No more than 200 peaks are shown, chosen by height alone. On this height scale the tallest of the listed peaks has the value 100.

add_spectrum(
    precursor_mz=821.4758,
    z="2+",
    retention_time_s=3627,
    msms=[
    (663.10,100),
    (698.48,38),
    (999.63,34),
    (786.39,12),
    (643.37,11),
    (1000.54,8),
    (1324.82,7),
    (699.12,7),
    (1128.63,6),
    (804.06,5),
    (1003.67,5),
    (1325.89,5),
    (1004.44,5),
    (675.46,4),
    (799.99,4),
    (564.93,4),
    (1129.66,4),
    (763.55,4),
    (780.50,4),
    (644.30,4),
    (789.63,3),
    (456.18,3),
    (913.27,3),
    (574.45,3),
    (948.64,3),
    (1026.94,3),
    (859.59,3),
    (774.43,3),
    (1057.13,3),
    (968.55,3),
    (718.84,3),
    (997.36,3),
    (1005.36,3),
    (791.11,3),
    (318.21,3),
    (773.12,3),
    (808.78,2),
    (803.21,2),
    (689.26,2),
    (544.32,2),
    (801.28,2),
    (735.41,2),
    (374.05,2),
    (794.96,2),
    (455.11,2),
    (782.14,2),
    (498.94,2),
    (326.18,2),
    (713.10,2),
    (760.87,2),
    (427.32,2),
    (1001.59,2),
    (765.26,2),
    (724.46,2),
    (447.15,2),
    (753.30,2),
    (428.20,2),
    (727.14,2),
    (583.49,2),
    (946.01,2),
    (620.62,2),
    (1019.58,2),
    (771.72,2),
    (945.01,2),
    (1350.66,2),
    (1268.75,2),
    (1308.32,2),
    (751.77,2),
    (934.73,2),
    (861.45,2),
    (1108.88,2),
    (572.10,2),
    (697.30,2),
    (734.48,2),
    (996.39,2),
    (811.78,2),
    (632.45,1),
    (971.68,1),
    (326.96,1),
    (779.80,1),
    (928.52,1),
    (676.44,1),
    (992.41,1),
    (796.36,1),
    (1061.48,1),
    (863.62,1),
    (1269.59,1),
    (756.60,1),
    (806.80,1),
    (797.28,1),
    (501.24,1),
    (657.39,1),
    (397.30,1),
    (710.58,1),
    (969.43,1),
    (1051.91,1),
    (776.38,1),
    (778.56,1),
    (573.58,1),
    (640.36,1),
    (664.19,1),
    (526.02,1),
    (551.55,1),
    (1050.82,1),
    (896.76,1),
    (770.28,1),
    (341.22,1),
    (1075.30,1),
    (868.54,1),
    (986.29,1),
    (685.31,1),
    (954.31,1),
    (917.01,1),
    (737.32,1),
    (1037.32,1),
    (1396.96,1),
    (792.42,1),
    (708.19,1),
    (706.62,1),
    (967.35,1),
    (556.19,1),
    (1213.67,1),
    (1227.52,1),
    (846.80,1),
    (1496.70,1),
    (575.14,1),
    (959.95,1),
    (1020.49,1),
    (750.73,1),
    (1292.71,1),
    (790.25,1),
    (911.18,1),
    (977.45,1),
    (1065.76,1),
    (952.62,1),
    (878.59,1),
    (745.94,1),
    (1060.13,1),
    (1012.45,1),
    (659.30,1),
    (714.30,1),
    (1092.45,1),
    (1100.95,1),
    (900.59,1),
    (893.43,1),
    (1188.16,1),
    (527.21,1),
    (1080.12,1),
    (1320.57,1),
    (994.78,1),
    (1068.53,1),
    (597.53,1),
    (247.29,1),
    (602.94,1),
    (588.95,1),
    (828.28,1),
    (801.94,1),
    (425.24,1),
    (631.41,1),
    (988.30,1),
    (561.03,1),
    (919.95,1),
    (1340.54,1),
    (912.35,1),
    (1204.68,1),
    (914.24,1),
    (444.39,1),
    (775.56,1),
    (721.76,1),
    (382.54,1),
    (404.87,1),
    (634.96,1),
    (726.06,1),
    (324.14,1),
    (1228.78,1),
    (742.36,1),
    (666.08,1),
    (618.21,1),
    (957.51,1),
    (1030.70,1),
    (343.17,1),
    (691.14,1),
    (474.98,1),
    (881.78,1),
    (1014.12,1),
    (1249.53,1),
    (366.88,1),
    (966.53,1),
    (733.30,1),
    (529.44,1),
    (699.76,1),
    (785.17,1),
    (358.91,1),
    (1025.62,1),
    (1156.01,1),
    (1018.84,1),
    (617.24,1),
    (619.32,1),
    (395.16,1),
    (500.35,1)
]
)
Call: VFAPVEPQVTSIVQK
Assignment confidence: confident, 99%
Not ruled out: none
Mods: none
Formula: C76H124N18O22
Intensity explained: 45%
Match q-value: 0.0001
Neutral mass: 1640.937 Da
Residues the ladder does not order: V1-F2, P4-V5, P7-Q8, S11-K15
Matched peaks:
m/z 318.21: b3
m/z 564.93: y10(2+)
m/z 574.45: y5
m/z 643.37: b6
m/z 644.30: b6+i
m/z 663.10: y12(2+)
m/z 675.46: y6
m/z 676.44: y6+i
m/z 698.48: y13(2+)
m/z 774.43: y7
m/z 775.56: y7+i
m/z 999.63: y9
m/z 1000.54: y9+i
m/z 1128.63: y10
m/z 1129.66: y10+i
m/z 1324.82: y12
m/z 1325.89: y12+i

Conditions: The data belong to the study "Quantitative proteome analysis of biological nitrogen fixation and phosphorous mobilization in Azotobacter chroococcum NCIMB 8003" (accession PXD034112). Cleavage enzyme: trypsin. The instrument was Orbitrap Fusion, and the fragmentation method was CID. Fragment masses are of low resolution, good to about 0.5 m/z.